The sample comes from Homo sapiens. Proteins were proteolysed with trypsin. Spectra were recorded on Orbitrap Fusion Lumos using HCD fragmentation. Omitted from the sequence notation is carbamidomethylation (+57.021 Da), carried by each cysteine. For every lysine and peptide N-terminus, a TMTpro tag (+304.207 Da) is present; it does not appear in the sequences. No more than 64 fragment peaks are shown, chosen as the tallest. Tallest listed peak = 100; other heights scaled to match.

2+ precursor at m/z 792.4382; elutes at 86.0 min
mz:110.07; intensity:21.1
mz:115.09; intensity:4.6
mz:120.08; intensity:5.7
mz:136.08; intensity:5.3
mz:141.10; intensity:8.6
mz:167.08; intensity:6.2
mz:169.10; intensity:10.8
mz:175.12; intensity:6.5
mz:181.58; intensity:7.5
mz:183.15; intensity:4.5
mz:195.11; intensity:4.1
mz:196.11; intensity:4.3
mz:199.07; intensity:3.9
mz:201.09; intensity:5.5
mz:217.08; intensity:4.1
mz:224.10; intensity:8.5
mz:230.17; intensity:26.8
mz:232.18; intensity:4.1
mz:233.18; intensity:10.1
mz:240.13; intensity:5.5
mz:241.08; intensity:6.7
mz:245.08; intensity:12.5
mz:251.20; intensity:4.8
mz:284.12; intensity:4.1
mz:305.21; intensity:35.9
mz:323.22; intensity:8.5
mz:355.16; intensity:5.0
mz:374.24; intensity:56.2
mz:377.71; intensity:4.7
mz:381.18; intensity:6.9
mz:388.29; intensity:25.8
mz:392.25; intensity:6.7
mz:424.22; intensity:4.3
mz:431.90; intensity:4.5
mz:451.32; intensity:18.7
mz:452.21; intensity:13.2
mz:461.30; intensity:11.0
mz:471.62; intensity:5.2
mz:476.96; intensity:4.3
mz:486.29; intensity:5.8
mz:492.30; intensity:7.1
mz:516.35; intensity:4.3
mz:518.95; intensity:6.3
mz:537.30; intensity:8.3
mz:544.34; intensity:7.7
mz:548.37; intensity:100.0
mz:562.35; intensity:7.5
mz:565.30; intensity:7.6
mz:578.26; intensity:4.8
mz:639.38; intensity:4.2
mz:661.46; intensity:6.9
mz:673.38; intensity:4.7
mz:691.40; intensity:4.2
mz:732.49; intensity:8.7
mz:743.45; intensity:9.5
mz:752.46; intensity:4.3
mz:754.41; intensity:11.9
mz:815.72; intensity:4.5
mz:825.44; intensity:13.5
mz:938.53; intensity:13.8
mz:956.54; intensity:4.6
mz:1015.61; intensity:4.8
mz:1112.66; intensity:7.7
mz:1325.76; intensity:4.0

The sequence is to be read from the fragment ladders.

The 2+ precursor at m/z 792.4382 corresponds to a neutral mass of 1582.862 Da.

From the C-terminus, the y series, with water plus one proton (19.018) as its origin:
y1 451.32: +432.30 = K(+304.21)
y2 548.37: +97.05 = P
y3 661.46: +113.09 = L/I
y4 732.49: +71.03 = A
y? 1015.61: +283.12 = a gap that may be P + W (this step gives no order)
y? 1112.66: +97.05 = P
Delta (MH+ - last y): 471.21 = S(+79.97) with the terminal +304.21

Reading, N- to C-terminus: S[+79.9663]P<283.12>ALPK (unresolved stretches are given as masses). L stands for leucine or isoleucine, which have the same mass.

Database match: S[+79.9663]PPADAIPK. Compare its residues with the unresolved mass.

283.12 = PAD (calculated 283.117)
Total: 1582.862 Da calculated, 1582.862 Da from the precursor.

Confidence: 99%
Interpreted peaks:
284.12: internal-PAD
305.21: whole tag
355.16: internal-PADA
381.18: internal-PPAD
451.32: y1
452.21: internal-PPADA
548.37: y2
565.30: internal-PPADAI
639.38: b4-H3PO4
661.46: y3
732.49: y4
743.45: prec-H3PO4^2+
754.41: b5-H3PO4
825.44: b6-H3PO4
938.53: b7-H3PO4
1015.61: y7
1112.66: y8